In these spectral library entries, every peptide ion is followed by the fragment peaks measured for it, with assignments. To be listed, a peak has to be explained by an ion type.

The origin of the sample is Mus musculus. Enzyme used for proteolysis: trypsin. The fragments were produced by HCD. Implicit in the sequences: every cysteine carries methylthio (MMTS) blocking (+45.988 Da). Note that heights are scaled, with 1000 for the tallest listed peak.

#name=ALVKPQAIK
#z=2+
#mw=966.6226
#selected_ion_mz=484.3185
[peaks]
	147.113:321 [y1+]
	157.134:497 [a2+]
	185.128:530 [b2+]
	226.118:40 [int(PQ)]
	228.171:152 [int(VK)]
	260.197:99 [y2+]
	284.197:87 [b3+]
	297.156:111 [int(PQA)]
	331.234:55 [y3+]
	342.724:107 [y6++]
	354.724:49 [b7++]
	392.258:244 [y7++]
	410.240:150 [int(PQAI)]
	425.251:61 [int(KPQA)]
	448.800:196 [y8++]
	556.345:1000 [y5+]
	637.403:117 [b6+]
	684.440:550 [y6+]
	708.440:341 [b7+]
	783.508:663 [y7+]
	821.525:134 [b8+]
Match confidence: 99%

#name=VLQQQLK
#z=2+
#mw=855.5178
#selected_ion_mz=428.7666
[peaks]
	72.081:693 [imm V]
	84.045:159 [imm Q-NH3]
	84.081:183 [imm K-NH3]
	86.097:754 [imm L/I]
	101.071:181 [imm Q]
	129.102:234 [y1-H2O+]
	130.086:86 [y1-NH3+]
	147.113:209 [y1+]
	185.165:1000 [a2+]
	213.160:275 [b2+]
	242.150:73 [int(LQ)]
	257.124:52 [int(QQ)]
	260.197:60 [y2+]
	341.218:38 [b3+]
	371.229:43 [y3-NH3+]
	379.232:88 [y6++]
	385.184:42 [int(QQQ)]
	388.256:69 [y3+]
	498.302:40 [y4-H2O+]
	499.287:71 [y4-NH3+]
	516.315:106 [y4+]
	627.347:121 [y5-NH3+]
	644.374:224 [y5+]
	757.456:65 [y6+]
Match confidence: 99%

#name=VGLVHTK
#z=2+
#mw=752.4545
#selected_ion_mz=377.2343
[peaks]
	147.113:771 [y1+]
	157.097:321 [b2+]
	248.161:145 [y2+]
	367.209:191 [y3-H2O+]
	385.220:381 [y3+]
	407.239:234 [int(GLVH)]
	484.288:255 [y4+]
	597.372:172 [y5+]
	636.385:185 [y6-H2O+]
	654.393:1000 [y6+]
Match confidence: 99%

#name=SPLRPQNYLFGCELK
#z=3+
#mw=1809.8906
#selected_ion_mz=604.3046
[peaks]
	147.113:68 [y1+]
	157.097:119 [a2+]
	185.092:79 [b2+]
	226.118:65 [int(PQ)]
	242.186:92 [y2-H2O+]
	260.197:157 [y2+]
	336.068:69 [int(GCE)]
	340.198:58 [b6++]
	371.667:61 [y6++]
	388.706:54 [b7-NH3++]
	397.219:266 [b7++]
	454.277:117 [b4+]
	470.239:56 [b8-NH3++]
	478.751:370 [b8++]
	483.137:87 [int(FGCE)]
	495.304:61 [int(LRPQ)]
	535.293:90 [b9++]
	595.258:397 [y5+]
	679.389:101 [b6+]
	706.397:59 [int(PLRPQN)]
	742.326:1000 [y6+]
	757.368:108 [y12++]
	793.431:467 [b7+]
	813.910:314 [y13++]
	855.410:381 [y7+]
	862.438:80 [y14++]
	928.501:102 [a8+]
	956.495:349 [b8+]
	1018.474:68 [y8+]
	1069.578:125 [b9+]
Match confidence: 99%